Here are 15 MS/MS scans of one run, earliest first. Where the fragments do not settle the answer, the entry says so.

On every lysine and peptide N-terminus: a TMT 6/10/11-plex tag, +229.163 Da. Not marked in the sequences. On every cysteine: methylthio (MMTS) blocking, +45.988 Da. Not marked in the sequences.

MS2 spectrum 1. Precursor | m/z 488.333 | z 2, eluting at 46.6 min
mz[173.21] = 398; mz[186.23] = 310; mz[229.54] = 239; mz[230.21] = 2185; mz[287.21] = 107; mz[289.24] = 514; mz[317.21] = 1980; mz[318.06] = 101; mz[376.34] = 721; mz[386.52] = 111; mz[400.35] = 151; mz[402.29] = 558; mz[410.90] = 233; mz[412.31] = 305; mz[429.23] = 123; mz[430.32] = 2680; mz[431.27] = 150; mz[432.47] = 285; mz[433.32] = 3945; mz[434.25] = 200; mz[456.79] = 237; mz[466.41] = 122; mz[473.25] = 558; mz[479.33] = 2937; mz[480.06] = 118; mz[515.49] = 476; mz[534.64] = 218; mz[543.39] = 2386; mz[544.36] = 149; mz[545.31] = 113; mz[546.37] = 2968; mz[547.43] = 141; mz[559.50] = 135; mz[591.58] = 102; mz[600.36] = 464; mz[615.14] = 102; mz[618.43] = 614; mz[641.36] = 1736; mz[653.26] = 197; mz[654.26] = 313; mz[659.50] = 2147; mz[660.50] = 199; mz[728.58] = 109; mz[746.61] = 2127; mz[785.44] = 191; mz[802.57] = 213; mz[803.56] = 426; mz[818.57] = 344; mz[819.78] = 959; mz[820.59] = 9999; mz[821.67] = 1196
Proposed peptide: none found

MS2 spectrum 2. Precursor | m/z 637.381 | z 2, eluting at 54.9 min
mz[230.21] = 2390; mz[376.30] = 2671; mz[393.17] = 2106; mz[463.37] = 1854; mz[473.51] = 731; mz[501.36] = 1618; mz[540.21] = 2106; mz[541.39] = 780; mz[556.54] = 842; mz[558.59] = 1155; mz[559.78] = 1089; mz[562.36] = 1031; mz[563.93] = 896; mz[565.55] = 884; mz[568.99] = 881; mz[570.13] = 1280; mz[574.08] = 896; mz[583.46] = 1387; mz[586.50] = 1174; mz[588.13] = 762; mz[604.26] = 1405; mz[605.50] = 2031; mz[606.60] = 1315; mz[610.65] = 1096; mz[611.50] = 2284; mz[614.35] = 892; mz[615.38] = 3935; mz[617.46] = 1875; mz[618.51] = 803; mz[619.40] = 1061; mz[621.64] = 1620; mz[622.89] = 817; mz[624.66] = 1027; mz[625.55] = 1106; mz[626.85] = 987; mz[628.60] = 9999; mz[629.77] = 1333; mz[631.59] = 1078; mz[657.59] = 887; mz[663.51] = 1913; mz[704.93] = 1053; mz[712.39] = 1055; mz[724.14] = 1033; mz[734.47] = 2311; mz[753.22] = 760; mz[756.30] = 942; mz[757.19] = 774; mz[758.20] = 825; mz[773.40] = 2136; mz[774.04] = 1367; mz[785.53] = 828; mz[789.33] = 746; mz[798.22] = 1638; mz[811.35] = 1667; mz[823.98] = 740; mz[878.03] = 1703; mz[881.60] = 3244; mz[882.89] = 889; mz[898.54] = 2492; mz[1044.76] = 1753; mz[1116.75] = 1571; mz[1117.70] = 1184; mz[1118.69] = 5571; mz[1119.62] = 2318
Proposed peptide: YFATVSK (prob. 0.99)
Calculated mass: 1272.7484 Da
Matched intensity: 34%
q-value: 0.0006
Fragment assignments:
y(1)	376.30
b(1)	393.17
y(2)	463.37
b(2)	540.21
b(2) 13C	541.39
y(3)	562.36
a(3)	583.46
b(3)	611.50
prec-H2O++	628.60
y(4)	663.51
b(4)	712.39
y(5)	734.47
y(6)	881.60
b(6)	898.54

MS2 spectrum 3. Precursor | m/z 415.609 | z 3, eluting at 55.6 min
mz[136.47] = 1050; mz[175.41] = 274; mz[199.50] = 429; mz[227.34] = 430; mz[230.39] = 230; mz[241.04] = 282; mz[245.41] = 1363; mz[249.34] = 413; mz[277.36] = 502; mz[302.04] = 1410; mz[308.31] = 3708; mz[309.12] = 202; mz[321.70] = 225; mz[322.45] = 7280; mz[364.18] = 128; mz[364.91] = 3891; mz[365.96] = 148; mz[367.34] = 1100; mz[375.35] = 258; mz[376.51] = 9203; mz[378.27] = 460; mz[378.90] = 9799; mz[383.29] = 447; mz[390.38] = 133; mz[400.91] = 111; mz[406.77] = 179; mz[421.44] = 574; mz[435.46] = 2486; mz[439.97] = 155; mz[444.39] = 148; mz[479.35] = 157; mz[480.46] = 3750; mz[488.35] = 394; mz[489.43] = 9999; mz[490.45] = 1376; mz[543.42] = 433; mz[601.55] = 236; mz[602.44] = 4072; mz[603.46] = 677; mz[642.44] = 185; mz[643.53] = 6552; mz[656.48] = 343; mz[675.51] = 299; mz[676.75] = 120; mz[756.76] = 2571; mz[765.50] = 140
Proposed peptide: GRAELLK (prob. 0.70); else another sequence or form (prob. 0.30)
Fragment assignments:
y(2)++	245.41
y(3)++	302.04
b(4)++	322.45
y(1)	376.51
b(5)++	378.90
b(6)++	435.46
y(2)	489.43
y(2) 13C	490.45
y(3)	602.44
y(3) 13C	603.46
b(4)	643.53
b(5)	756.76

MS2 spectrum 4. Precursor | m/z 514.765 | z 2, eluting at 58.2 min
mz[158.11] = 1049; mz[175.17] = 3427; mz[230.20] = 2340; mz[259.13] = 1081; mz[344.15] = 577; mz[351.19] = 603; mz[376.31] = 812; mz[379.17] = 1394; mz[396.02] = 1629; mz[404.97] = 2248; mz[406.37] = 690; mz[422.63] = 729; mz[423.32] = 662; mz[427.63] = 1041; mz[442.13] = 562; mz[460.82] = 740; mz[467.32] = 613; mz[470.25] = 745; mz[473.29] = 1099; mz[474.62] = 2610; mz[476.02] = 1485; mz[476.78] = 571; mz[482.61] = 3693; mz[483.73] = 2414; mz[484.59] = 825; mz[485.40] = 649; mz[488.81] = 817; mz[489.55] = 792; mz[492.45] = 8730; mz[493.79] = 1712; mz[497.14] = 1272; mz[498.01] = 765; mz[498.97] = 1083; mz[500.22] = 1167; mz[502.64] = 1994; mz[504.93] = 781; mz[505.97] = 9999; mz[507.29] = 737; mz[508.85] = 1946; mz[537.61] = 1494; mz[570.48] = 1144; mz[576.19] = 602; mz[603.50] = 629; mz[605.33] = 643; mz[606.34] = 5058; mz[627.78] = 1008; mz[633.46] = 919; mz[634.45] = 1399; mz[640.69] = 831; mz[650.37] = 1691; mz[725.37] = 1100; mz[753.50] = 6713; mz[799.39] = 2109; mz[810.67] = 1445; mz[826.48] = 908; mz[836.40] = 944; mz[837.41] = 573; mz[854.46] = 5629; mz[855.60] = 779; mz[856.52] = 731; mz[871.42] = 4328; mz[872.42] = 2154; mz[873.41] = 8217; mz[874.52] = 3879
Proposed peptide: not identified

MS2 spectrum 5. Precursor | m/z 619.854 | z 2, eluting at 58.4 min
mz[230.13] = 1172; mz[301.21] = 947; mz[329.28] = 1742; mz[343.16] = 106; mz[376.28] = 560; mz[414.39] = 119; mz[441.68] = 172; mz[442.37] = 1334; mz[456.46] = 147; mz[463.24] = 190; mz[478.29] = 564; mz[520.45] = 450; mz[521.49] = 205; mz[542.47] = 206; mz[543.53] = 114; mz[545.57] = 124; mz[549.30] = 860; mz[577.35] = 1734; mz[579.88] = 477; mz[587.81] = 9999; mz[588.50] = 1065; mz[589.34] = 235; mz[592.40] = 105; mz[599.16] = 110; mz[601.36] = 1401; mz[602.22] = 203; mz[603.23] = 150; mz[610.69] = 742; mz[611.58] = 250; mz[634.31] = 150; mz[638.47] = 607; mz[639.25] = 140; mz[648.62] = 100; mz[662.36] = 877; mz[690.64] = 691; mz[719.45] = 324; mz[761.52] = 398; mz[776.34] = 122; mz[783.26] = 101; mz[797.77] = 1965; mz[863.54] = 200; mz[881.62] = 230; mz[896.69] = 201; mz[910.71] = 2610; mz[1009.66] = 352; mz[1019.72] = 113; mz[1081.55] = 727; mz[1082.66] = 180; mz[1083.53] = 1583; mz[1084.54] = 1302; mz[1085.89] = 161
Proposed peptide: VCALGGSK (prob. 0.99)
Calculated mass: 1237.6928 Da
Matched intensity: 22%
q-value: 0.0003
Fragment assignments:
a(1)	301.21
b(1)	329.28
y(1)	376.28
b(2)	478.29
y(3)	520.45
y(3) 13C	521.49
b(3)	549.30
y(4)	577.35
b(4)	662.36
b(5)	719.45
y(6)	761.52

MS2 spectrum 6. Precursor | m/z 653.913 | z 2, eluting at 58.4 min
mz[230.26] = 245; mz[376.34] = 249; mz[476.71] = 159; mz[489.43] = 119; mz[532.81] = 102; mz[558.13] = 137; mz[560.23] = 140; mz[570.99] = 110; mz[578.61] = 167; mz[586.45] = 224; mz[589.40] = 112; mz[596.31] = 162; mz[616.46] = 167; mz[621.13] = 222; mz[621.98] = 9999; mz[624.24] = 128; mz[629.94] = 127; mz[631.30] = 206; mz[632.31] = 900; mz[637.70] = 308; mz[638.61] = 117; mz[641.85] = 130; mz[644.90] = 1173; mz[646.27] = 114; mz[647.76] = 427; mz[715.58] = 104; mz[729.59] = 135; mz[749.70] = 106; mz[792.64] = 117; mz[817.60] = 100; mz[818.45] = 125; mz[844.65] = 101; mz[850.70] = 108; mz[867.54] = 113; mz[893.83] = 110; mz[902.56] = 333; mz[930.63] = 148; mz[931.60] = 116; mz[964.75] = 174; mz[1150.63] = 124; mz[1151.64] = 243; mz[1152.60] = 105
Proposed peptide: NLTYPLK (prob. 0.75); else IQSLM[+15.9949]LK (prob. 0.15)
Fragment assignments, taking the likeliest candidate:
y(1)	376.34
y(3)	586.45
prec-H2O++	644.90

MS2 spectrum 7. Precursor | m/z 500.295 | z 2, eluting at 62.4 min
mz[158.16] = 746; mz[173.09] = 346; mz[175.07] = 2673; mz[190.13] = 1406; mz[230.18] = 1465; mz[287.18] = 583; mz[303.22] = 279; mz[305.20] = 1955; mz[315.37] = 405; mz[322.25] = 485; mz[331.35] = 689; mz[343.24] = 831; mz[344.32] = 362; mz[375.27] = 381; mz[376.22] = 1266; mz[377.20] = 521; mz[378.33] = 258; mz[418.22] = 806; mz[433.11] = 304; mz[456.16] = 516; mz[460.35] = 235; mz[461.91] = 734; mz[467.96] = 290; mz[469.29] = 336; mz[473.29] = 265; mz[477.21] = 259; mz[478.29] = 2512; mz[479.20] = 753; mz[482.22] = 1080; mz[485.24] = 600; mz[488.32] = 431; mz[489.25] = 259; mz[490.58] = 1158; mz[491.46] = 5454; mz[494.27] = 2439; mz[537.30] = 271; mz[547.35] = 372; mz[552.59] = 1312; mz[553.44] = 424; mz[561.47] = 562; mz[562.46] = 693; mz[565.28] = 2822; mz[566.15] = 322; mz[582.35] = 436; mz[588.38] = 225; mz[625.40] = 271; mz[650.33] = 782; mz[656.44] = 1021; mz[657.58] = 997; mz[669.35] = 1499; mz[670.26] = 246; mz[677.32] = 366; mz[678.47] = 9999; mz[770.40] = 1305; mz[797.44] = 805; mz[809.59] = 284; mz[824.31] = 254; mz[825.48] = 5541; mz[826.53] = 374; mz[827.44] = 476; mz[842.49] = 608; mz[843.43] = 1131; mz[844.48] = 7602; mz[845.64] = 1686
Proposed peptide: no confident match

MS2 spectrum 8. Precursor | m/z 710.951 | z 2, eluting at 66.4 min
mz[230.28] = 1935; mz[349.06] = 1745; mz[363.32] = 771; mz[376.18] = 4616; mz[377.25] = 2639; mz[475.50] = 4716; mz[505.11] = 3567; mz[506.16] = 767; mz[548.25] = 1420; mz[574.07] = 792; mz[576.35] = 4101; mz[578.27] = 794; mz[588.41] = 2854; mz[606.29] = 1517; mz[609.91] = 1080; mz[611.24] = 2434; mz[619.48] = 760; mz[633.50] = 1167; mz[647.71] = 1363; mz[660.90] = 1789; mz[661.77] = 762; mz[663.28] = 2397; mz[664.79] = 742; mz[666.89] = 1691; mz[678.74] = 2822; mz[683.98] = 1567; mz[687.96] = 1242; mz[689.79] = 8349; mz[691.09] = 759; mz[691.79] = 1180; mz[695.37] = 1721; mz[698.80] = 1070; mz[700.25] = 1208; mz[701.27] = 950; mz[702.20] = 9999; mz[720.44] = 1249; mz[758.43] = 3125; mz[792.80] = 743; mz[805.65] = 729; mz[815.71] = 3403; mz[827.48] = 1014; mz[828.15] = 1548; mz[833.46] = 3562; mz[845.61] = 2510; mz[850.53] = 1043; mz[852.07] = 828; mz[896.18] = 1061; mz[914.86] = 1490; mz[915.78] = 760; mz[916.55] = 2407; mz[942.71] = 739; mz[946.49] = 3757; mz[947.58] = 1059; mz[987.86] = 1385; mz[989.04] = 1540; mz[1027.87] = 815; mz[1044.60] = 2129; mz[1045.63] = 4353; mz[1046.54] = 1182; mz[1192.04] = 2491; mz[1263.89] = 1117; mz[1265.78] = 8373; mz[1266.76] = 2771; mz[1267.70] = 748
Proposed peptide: FQASGLIVK (prob. 0.99)
Calculated mass: 1419.8855 Da
Matched intensity: 46%
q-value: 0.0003
Fragment assignments:
a(1)	349.06
y(1)	376.18
y(2)	475.50
b(2)	505.11
b(2) 13C	506.16
a(3)	548.25
b(3)	576.35
y(3)	588.41
b(4)	663.28
prec-H2O++	702.20
b(5)	720.44
y(5)	758.43
y(6)-H2O	827.48
b(6)	833.46
y(6)	845.61
y(7)	916.55
b(7)	946.49
b(7) 13C	947.58
y(8)	1044.60
b(8)	1045.63
b(8) 13C	1046.54

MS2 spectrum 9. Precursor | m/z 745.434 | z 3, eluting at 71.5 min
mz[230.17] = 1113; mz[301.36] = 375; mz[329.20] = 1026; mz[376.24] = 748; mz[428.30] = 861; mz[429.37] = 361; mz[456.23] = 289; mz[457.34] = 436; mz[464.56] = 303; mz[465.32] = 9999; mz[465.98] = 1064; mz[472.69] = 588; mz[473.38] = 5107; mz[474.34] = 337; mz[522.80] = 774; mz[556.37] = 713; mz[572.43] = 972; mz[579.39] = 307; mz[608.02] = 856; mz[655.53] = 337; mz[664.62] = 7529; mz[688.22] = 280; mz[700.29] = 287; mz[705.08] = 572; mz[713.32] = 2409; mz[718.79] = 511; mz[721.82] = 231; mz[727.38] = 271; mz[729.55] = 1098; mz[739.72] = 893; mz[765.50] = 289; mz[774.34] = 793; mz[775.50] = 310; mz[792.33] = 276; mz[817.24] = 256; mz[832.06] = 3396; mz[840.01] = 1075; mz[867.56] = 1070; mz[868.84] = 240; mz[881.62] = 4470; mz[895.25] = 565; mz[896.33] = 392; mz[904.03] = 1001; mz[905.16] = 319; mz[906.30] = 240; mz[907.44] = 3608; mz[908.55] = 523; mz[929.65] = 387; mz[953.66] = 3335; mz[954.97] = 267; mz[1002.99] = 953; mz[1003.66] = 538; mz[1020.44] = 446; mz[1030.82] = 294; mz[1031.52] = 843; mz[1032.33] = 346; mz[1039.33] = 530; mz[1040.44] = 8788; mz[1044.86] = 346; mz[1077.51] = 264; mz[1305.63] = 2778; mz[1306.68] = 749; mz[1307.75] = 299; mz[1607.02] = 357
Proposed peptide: VVQCSDLGLDKVPK (prob. 0.99)
Calculated mass: 2233.2783 Da
Matched intensity: 70%
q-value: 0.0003
Fragment assignments:
b(1)	329.20
y(1)	376.24
b(2)	428.30
y(4)++	465.32
y(2)	473.38
y(2) 13C	474.34
y(5)++	522.80
b(3)	556.37
y(3)	572.43
y(6)++	579.39
y(7)++	608.02
y(8)-H2O++	655.53
y(8)++	664.62
y(9)-H2O++ or y(9)-NH3++	713.32
prec-H2O+++	739.72
y(10)++	765.50
b(5)-H2O	774.34
b(5)-H2O 13C	775.50
b(5)	792.33
b(11)++	832.06
y(11)++	840.01
b(12)++	881.62
y(12)++	904.03
b(6)	907.44
b(6) 13C	908.55
y(4)	929.65
y(13)++	953.66
b(7)	1020.44
b(8)	1077.51
b(10)	1305.63
b(10) 13C	1306.68

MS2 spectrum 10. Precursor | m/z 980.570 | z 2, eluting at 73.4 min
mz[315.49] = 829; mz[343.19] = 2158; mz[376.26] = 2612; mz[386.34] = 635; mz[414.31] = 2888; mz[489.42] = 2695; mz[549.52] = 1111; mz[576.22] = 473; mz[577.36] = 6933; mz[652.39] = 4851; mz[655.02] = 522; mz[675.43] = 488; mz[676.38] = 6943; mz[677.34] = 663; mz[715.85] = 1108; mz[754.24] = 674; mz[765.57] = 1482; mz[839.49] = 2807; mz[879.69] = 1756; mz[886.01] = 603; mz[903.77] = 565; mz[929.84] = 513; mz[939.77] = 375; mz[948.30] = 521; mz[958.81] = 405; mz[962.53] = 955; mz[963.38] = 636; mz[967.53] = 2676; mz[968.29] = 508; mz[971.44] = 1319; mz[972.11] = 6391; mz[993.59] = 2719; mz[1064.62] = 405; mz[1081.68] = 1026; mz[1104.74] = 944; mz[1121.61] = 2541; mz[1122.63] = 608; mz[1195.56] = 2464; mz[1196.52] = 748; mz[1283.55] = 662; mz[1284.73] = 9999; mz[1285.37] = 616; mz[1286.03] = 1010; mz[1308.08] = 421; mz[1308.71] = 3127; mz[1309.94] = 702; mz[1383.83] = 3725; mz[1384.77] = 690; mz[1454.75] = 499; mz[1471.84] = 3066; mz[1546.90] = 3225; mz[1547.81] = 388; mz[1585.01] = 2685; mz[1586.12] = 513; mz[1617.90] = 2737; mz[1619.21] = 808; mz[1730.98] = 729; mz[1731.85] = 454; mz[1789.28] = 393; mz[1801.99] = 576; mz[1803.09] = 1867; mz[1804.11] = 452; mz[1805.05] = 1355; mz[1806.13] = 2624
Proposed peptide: LAYVYQNNIYLK (prob. 0.99)
Calculated mass: 1959.1235 Da
Matched intensity: 73%
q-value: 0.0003
Fragment assignments:
b(1)	343.19
y(1)	376.26
a(2)	386.34
b(2)	414.31
y(2)	489.42
b(3)	577.36
y(3)	652.39
b(4)	676.38
b(4) 13C	677.34
y(4)	765.57
b(5)	839.49
y(5)	879.69
b(6)	967.53
prec-H2O++	971.44
y(6)	993.59
b(7)-NH3	1064.62
b(7)	1081.68
y(7)	1121.61
y(7) 13C	1122.63
b(8)	1195.56
b(8) 13C	1196.52
y(8)	1284.73
b(9)	1308.71
y(9)	1383.83
y(9) 13C	1384.77
b(10)-NH3	1454.75
b(10)	1471.84
y(10)	1546.90
y(10) 13C	1547.81
b(11)	1585.01
b(11) 13C	1586.12
y(11)	1617.90

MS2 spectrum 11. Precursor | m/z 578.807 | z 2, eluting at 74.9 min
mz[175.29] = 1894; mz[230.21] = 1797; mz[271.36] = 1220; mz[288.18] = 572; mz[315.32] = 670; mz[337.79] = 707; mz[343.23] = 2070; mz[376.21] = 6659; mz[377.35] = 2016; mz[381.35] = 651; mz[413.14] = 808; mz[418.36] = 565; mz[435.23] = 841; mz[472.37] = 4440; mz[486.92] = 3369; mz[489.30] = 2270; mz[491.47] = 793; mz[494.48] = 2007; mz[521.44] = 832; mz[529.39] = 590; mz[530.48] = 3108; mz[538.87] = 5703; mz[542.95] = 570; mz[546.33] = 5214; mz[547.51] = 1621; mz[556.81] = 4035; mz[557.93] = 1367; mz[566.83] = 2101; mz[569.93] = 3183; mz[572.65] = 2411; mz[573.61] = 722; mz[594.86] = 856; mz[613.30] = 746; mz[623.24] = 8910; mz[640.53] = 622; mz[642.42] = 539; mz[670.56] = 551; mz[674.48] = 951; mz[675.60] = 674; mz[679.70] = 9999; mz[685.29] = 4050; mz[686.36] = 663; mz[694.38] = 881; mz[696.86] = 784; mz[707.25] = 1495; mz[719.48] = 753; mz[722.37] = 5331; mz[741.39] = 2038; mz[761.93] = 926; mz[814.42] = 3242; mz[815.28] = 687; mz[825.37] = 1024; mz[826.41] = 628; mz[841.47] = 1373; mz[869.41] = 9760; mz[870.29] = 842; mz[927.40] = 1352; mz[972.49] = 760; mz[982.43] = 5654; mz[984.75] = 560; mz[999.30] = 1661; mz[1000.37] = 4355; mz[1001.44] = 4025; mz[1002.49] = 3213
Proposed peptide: LETCFLR (prob. 0.98)
Calculated mass: 1155.5983 Da
Matched intensity: 31%
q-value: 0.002
Fragment assignments:
y(1)	175.29
y(2)	288.18
a(1)	315.32
b(1)	343.23
y(3)-NH3	418.36
y(3)	435.23
b(2)	472.37
prec-H2O++	569.93
y(5)	685.29
y(5) 13C	686.36
a(4)	694.38
b(4)	722.37
y(6)	814.42
y(6) 13C	815.28
b(5)	869.41
b(5) 13C	870.29
b(6)	982.43

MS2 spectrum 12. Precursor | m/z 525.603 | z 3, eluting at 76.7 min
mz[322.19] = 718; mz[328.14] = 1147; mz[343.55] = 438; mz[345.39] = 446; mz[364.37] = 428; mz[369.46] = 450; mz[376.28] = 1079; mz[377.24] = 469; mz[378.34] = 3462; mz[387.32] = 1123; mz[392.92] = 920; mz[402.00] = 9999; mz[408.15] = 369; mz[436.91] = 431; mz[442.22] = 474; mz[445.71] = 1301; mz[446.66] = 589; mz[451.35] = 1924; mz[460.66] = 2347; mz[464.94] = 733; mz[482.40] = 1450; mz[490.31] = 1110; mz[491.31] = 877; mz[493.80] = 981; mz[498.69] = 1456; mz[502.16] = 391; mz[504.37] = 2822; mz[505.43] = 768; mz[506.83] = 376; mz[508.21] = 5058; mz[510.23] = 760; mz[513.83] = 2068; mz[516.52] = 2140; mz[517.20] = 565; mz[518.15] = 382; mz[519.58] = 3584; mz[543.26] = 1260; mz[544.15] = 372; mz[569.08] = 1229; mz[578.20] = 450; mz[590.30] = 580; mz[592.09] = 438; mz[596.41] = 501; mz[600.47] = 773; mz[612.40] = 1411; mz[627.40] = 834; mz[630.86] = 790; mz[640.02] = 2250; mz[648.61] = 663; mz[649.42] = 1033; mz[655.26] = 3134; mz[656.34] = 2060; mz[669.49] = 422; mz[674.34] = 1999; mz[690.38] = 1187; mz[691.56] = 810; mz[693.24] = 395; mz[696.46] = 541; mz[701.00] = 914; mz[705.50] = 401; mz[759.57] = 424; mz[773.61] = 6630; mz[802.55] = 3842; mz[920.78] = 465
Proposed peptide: FLPSVFM[+15.9949]DAM[+15.9949]R (prob. 0.99)
Calculated mass: 1573.7836 Da
Matched intensity: 51%
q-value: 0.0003
Fragment assignments:
y(2)	322.19
y(5)++	328.14
b(5)-H2O++	378.34
b(5)++	387.32
y(6)++	402.00
y(7)++	451.35
b(6)++	460.66
b(2)	490.31
y(4)	508.21
prec-H2O+++	519.58
y(9)++	543.26
b(9)++	627.40
y(5)	655.26
b(4)	674.34
b(10)++	701.00
b(5)	773.61

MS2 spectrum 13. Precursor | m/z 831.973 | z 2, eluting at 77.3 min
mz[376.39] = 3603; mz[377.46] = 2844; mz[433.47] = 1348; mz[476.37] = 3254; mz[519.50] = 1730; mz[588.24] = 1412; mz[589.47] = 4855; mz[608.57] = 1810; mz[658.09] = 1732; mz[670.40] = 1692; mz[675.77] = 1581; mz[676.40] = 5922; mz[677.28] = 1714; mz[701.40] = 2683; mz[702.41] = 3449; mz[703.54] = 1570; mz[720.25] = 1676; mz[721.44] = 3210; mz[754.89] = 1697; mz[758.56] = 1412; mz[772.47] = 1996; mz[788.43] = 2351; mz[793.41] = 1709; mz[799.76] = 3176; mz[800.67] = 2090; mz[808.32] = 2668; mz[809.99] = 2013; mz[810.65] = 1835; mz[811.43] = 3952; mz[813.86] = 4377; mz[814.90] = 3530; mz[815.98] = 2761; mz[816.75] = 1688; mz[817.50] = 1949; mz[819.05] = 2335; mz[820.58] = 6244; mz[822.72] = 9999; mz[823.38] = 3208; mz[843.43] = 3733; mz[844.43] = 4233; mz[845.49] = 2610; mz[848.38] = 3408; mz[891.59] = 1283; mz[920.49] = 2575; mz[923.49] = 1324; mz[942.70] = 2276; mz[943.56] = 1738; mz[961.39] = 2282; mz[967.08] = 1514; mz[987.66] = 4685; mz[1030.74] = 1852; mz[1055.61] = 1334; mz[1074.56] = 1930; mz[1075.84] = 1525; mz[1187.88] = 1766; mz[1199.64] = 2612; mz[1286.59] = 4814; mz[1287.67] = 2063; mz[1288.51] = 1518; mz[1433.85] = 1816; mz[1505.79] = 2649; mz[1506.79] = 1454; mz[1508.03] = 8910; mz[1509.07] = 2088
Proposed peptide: FSGSLVAALSATGPR (prob. 0.99)
Calculated mass: 1661.9304 Da
Matched intensity: 25%
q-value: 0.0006
Fragment assignments:
y(11)-H2O++	519.50
y(6)	588.24
y(7)	701.40
b(5)	721.44
y(8)	772.47
b(6)	820.58
prec-H2O++	822.72
y(9)	843.43
b(7)	891.59
y(11)	1055.61
y(13)	1199.64
y(14)	1286.59
y(14) 13C	1287.67

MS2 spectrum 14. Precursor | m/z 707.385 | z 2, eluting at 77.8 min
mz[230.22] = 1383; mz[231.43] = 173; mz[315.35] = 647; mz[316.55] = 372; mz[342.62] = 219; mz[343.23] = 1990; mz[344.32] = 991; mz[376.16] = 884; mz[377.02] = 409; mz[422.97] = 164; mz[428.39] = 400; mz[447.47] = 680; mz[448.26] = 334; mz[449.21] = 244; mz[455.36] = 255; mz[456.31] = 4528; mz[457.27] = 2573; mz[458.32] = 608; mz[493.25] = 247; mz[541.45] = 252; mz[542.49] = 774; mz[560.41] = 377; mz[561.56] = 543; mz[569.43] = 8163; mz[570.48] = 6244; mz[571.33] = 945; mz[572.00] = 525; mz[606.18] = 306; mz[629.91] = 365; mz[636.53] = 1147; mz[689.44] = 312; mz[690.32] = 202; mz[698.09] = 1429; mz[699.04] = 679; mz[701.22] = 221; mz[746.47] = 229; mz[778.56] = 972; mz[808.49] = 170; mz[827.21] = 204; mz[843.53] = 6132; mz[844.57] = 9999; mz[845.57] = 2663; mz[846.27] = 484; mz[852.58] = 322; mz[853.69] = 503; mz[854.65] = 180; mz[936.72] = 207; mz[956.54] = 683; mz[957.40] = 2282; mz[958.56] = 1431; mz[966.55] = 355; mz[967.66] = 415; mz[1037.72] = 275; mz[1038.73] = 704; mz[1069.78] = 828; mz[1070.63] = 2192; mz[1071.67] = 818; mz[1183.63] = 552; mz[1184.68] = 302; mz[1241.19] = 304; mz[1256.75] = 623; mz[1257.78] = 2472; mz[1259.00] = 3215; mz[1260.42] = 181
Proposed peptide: NCIGDFLK (prob. 0.85); else another sequence or form (prob. 0.15)
Calculated mass: 1412.7562 Da
Matched intensity: 9%
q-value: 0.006
Fragment assignments:
y(1) or y(4)++	376.16
b(2)	493.25
y(3)	636.53
b(5)	778.56
b(7)	1038.73
y(7)	1070.63
y(7) 13C	1071.67

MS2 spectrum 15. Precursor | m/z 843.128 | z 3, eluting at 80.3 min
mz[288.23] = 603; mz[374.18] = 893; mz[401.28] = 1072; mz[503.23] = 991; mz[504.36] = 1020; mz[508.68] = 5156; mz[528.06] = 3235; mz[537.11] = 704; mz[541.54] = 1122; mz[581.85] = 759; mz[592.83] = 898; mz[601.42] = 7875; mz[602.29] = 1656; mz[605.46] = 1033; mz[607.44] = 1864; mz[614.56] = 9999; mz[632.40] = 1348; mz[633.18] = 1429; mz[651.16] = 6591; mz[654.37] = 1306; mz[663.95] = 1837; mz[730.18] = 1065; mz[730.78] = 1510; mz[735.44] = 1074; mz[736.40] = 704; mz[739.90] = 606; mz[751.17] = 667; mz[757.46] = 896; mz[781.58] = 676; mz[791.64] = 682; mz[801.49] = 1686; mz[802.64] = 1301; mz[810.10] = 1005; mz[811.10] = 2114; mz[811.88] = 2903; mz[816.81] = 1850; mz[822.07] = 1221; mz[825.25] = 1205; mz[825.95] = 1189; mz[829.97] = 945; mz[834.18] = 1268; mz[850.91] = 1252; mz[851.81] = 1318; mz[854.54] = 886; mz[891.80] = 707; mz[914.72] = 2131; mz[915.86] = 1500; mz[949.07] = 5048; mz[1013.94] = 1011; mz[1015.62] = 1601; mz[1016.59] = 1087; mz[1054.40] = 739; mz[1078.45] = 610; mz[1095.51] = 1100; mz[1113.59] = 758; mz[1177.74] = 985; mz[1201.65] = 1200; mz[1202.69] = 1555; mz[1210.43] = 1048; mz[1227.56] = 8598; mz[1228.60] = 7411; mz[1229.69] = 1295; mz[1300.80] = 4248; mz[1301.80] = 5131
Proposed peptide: IVVLM[+15.9949]LTGEVPEQQLEEAQR (prob. 0.99)
Calculated mass: 2526.3566 Da
Matched intensity: 49%
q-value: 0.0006
Fragment assignments:
y(3)	374.18
y(4)	503.23
b(3)	541.54
b(9)++	601.42
y(10)-H2O++	605.46
y(10)++	614.56
y(5)	632.40
b(10)++	651.16
b(4)	654.37
y(11)++	663.95
b(5)	801.49
b(6)	914.72
b(6) 13C	915.86
b(7)	1015.62
b(7) 13C	1016.59
b(9)	1201.65
y(10)	1227.56
y(10) 13C	1228.60
b(10)	1300.80

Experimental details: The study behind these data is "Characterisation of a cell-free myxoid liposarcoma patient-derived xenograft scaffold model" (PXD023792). The biological material was derived from Homo sapiens. Experimental condition: material: decellularised tumour scaffold; clinical group: myxoid liposarcoma. Digested with trypsin. Measured on Orbitrap Fusion (CID). Low-resolution MS/MS; allow 0.5 m/z on fragment masses.